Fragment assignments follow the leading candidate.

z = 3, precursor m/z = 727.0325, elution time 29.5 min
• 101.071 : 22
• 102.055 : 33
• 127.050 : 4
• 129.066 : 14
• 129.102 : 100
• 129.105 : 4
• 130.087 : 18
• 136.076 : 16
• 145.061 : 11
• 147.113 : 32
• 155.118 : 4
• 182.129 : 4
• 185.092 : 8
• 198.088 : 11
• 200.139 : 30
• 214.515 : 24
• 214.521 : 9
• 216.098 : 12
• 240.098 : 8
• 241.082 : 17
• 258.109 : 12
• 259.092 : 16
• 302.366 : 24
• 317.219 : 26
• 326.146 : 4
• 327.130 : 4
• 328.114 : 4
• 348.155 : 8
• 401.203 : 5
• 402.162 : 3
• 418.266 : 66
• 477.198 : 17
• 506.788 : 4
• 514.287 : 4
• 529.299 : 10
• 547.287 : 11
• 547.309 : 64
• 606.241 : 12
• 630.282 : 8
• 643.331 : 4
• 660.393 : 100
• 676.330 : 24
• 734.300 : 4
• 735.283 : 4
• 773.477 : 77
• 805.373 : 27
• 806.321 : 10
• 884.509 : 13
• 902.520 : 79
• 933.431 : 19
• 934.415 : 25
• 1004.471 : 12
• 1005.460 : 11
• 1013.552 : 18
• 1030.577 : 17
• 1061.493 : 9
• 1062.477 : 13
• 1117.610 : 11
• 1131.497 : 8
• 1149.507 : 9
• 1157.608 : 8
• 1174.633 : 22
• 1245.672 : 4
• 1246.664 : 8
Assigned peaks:
m/z 147.113: y1
m/z 317.219: y3
m/z 418.266: y4
m/z 547.309: y5
m/z 660.393: y6
m/z 773.477: y7
m/z 902.520: y8
m/z 1030.577: y9
m/z 1117.610: y10
m/z 1174.633: y11
m/z 1245.672: y12
m/z 200.139: b2
m/z 547.287: b5
m/z 676.330: b6
m/z 805.373: b7
m/z 934.415: b8
m/z 1005.460: b9
m/z 1062.477: b10
m/z 1149.507: b11
m/z 129.102: y1-H2O
m/z 130.087: y1-NH3
m/z 529.299: y5-H2O
m/z 884.509: y8-H2O
m/z 1013.552: y9-NH3
m/z 506.788: y9-H2O++
m/z 1157.608: y11-NH3
m/z 933.431: y17-NH3++
m/z 182.129: b2-H2O
m/z 1131.497: b11-H2O
m/z 630.282: b12-H2O++
m/z 127.050: internal GS-H2O
m/z 129.066: internal AG
m/z 145.061: internal GS
m/z 185.092: internal PS
m/z 198.088: internal SQ-H2O
m/z 216.098: internal SQ
m/z 240.098: internal QE-H2O
m/z 241.082: internal EE-H2O
m/z 258.109: internal QE
m/z 259.092: internal EE
m/z 348.155: internal PSY
m/z 401.203: internal LETG
m/z 402.162: internal GSQE
m/z 477.198: internal PSYE
m/z 606.241: internal PSYEE
m/z 735.283: internal PSYEEQ(deam)
m/z 101.071: imm. Q
m/z 102.055: imm. E
m/z 136.076: imm. Y
Putative peptide: KAPSYEEQ(deam)AGSQELLETGIK
Estimated confidence: probable, 95%
Molecular formula: C94H151N23O36
Calculated monoisotopic mass: 2178.0692 Da
Error: +3.0 ppm
Share of listed intensity explained: 90%
Cleavages seen: 15 of 19
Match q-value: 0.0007
Protein: ATP synthase subunit beta (atpD, Q5ZRA1)
Residues: 111-130

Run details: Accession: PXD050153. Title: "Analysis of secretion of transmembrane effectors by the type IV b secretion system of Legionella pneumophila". The sample material stems from Legionella pneumophila. Protease: trypsin. The mass spectrometer used was Q Exactive, with HCD as the fragmentation method.